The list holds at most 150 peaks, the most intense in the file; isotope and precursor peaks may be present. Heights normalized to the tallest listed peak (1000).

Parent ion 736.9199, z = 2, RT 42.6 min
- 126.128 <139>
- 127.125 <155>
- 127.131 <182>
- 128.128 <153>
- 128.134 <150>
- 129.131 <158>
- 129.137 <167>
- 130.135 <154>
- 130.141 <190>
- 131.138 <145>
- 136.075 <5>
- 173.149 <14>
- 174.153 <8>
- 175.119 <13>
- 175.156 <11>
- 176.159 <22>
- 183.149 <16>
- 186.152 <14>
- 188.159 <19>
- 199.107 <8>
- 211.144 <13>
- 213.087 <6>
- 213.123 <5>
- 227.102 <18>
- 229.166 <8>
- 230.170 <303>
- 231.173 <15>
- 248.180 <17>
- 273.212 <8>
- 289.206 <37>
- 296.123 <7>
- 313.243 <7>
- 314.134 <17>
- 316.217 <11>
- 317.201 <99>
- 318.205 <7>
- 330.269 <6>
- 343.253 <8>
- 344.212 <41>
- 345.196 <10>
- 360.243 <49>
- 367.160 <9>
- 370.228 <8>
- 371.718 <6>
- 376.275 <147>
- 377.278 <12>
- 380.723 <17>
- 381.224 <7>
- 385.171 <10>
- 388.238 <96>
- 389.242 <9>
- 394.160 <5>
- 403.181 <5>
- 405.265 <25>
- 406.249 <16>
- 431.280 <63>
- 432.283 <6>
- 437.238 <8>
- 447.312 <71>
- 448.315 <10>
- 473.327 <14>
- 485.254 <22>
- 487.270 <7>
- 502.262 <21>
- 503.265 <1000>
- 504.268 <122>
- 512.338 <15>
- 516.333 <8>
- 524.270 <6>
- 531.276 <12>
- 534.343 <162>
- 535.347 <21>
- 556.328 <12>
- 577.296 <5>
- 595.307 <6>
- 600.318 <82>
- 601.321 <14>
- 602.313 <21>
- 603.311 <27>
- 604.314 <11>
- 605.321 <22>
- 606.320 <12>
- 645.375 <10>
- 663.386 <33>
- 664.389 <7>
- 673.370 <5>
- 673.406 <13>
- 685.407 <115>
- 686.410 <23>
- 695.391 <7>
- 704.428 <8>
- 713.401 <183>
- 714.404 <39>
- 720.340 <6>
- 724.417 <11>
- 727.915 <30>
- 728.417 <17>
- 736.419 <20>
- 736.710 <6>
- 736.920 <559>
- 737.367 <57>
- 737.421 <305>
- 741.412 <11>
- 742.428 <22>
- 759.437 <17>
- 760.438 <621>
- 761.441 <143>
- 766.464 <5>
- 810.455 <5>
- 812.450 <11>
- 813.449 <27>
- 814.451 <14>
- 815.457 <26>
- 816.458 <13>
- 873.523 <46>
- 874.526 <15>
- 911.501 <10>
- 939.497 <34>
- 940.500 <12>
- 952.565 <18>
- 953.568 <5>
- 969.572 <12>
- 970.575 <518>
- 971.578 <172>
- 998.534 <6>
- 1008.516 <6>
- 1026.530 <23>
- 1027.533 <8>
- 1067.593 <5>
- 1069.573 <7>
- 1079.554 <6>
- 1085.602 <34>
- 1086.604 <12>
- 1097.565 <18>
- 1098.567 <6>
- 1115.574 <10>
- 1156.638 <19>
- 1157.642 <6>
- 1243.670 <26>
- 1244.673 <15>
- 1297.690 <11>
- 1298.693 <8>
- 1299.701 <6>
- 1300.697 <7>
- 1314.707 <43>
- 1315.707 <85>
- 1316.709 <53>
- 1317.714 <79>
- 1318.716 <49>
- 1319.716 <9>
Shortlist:
* (+229.16)-SADPLPESAK(+229.16) (confidence 0.99)
Monoisotopic mass: 1471.8288 Da
Precursor error: -2.4 ppm
Matched intensity: 86%
Bonds covered: 9 of 9
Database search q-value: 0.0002
Measured neutral mass: 1471.825 Da
Residues the ladder does not order: none
Ion assignments:
ion	m/z
y1+	376.275
y2+	447.312
y3+	534.343
y4+	663.386
y5+	760.438
y5++	380.723
y6+	873.523
y7+	970.575
y8+	1085.602
y9+	1156.638
b1+	317.201
b2+	388.238
b3+	503.265
b4+	600.318
b5+	713.401
b6+	810.455
b7+	939.497
b8+	1026.530
b9+	1097.565
y3-H2O+	516.333
y4-H2O+	645.375
y5-H2O+	742.428
y5-H2O++	371.718
y7-H2O+	952.565
y8-H2O+	1067.593
b2-H2O+	370.228
b3-H2O+	485.254
b5-H2O+	695.391
b8-H2O+	1008.516
b9-H2O+	1079.554
a1+	289.206
a2+	360.243
a5+	685.407
a7+	911.501
a8+	998.534
a9+	1069.573
precursor-H2O++	727.915
precursor++	736.920
internal PL-CO	183.149
internal PE-CO	199.107
internal PL	211.144
internal DP	213.087
internal PE	227.102
internal PES-H2O	296.123
internal PES	314.134
internal PESA	385.171
internal PLPE	437.238
internal PLPES	524.270
internal PLPESA	595.307
tag ion	230.170
reporter ion	126.128
reporter ion	127.125
reporter ion	127.131
reporter ion	128.128
reporter ion	128.134
reporter ion	129.131
reporter ion	129.137
reporter ion	130.135
reporter ion	130.141
reporter ion	131.138
tag ion iso1	231.173
b1+ iso1	318.205
y1+ iso1	377.278
y5++ iso1	381.224
b2+ iso1	389.242
y2+ iso1	448.315
b3+ iso1	504.268
y3+ iso1	535.347
b4+ iso1	601.321
y4+ iso1	664.389
a5+ iso1	686.410
b5+ iso1	714.404
precursor-H2O++ iso1	728.417
precursor++ iso1	737.421
y5+ iso1	761.441
y6+ iso1	874.526
b7+ iso1	940.500
y7-H2O+ iso1	953.568
y7+ iso1	971.578
b8+ iso1	1027.533
y8+ iso1	1086.604
b9+ iso1	1098.567
y9+ iso1	1157.642

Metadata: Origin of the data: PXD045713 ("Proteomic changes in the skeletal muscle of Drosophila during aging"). The sample originates from Drosophila melanogaster. Sample details: run type: fraction series; strain: w1118; material: thorax (skeletal muscle), male; mixed conditions: age 1 week and 8 weeks; fraction: 5. Digestion of the proteins employed trypsin. Instrument = Orbitrap Fusion; fragmentation = HCD.